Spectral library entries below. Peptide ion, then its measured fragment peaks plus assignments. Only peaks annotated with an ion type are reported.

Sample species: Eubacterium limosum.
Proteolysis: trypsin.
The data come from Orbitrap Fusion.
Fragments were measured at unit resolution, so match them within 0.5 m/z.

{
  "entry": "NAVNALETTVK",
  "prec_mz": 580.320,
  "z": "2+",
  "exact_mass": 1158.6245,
  "peaks": [
  {"mass": 875.54, "intensity": 999, "assignment": "y8"},
  {"mass": 571.66, "intensity": 517, "assignment": "p-H2O++"},
  {"mass": 974.60, "intensity": 422, "assignment": "y9"},
  {"mass": 876.47, "intensity": 419, "assignment": "y8 iso1"},
  {"mass": 523.78, "intensity": 381, "assignment": "y10++"},
  {"mass": 285.15, "intensity": 340, "assignment": "b3"},
  {"mass": 975.67, "intensity": 274, "assignment": "y9 iso1"},
  {"mass": 690.44, "intensity": 204, "assignment": "y6"},
  {"mass": 761.50, "intensity": 174, "assignment": "y7"},
  {"mass": 448.35, "intensity": 129, "assignment": "y4"},
  {"mass": 559.43, "intensity": 115, "assignment": "y5-H2O"},
  {"mass": 470.28, "intensity": 113, "assignment": "b5"},
  {"mass": 186.09, "intensity": 103, "assignment": "b2"},
  {"mass": 691.37, "intensity": 90, "assignment": "y6 iso1"},
  {"mass": 712.49, "intensity": 81, "assignment": "b7"},
  {"mass": 487.88, "intensity": 75, "assignment": "y9++"},
  {"mass": 399.27, "intensity": 71, "assignment": "b4"},
  {"mass": 1013.50, "intensity": 69, "assignment": "b10"},
  {"mass": 762.53, "intensity": 67, "assignment": "y7 iso1"},
  {"mass": 347.24, "intensity": 63, "assignment": "y3"},
  {"mass": 560.43, "intensity": 45, "assignment": "y5-H2O iso1"},
  {"mass": 268.12, "intensity": 42, "assignment": "b3-NH3"},
  {"mass": 246.12, "intensity": 41, "assignment": "y2"},
  {"mass": 267.21, "intensity": 41, "assignment": "b3-H2O"},
  {"mass": 695.32, "intensity": 40, "assignment": "b7-NH3"},
  {"mass": 957.53, "intensity": 37, "assignment": "y9-NH3"},
  {"mass": 471.39, "intensity": 37, "assignment": "b5 iso1"},
  {"mass": 914.49, "intensity": 35, "assignment": "b9"}
]
}
Probability correct: 99%